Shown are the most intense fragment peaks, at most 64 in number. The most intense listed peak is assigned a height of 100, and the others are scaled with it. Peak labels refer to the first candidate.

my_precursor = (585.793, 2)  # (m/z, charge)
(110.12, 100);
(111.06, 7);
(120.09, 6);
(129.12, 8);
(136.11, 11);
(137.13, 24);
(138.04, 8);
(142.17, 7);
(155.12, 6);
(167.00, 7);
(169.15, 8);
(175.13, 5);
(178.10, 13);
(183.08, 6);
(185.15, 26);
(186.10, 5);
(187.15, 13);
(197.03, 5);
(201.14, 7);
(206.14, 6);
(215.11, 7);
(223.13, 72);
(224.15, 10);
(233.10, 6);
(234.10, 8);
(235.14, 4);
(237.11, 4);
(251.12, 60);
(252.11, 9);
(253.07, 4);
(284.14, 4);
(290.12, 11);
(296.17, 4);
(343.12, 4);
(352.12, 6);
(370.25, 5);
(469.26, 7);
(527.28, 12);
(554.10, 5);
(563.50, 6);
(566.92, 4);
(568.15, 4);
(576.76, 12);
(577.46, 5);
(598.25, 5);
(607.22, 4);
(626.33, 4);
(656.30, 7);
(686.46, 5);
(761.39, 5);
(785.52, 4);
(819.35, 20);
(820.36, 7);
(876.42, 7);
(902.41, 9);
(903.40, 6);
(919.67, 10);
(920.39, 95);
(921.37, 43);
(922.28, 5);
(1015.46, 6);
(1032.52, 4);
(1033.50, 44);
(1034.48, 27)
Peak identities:
185.15  y1
527.28  y4
656.30  y5
819.35  y6
920.39  y7
1033.50  y8
251.12  b2
352.12  b3
167.00  y1-H2O
296.17  y2-H2O
902.41  y7-H2O
1015.46  y8-H2O
233.10  b2-H2O
234.10  b2-NH3
626.33  b5-H2O
223.13  a2
576.76  prec-H2O 2+
136.11  Imm-Y
820.36  y6 iso1
921.37  y7 iso1
1034.48  y8 iso1
Top hit: HLTYENVER(+10.01) - 0.99
Theoretical neutral mass: 1169.5705 Da
Share of listed intensity explained: 56%
Measured neutral mass: 1169.571 Da

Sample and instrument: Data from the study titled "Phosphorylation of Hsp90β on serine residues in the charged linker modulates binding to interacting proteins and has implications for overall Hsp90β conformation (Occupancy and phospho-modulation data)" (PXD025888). Species of origin: Homo sapiens. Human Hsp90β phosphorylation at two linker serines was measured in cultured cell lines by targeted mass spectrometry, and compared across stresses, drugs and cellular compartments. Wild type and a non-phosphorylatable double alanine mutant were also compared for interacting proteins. Spectra were acquired on Orbitrap Fusion. Fragment m/z values are accurate only to about 0.5.